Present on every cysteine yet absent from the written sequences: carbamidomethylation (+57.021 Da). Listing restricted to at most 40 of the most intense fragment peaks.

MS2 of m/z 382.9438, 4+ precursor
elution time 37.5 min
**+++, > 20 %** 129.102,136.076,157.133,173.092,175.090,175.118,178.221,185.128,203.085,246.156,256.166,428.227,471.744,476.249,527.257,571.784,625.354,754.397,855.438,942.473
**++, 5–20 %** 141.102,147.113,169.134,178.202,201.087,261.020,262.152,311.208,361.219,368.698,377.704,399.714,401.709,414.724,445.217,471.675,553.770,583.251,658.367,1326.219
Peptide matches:
1) ALAMAESTEK(gg)HAR (99%)
Modified residues: a diglycine remnant of ubiquitin on K10 | Theoretical neutral mass: 1527.7464 Da | Error: -0.2 ppm | Share of listed intensity explained: 65% | Bond coverage: 9 of 12 | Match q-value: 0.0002 | From protein: E3 ubiquitin-protein ligase HUWE1 (HUWE1, Q7Z6Z7) | Protein positions: 2163-2175
Marked peaks: 157.133 a2; 173.092 internal-AE-CO; 175.090 internal-AM-CO; 175.118 y1; 185.128 b2; 201.087 internal-AE; 203.085 internal-AM; 246.156 y2; 256.166 b3; 368.698 y5-H2O 2+; 377.704 y5 2+; 428.227 y6 2+; 471.744 y7 2+; 527.257 y8-H2O 2+; 571.784 y9 2+; 625.354 y4; 754.397 y5; 855.438 y6; 942.473 y7

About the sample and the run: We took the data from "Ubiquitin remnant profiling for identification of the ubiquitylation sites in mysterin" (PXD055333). The sample derives from Homo sapiens. Conditions of this sample: strain: HEK293T; material: cells; extract: K-ε-GG ubiquitin remnant peptide enrichment. Digestion protease: trypsin. Note that the data were acquired on Orbitrap Fusion Lumos with HCD fragmentation.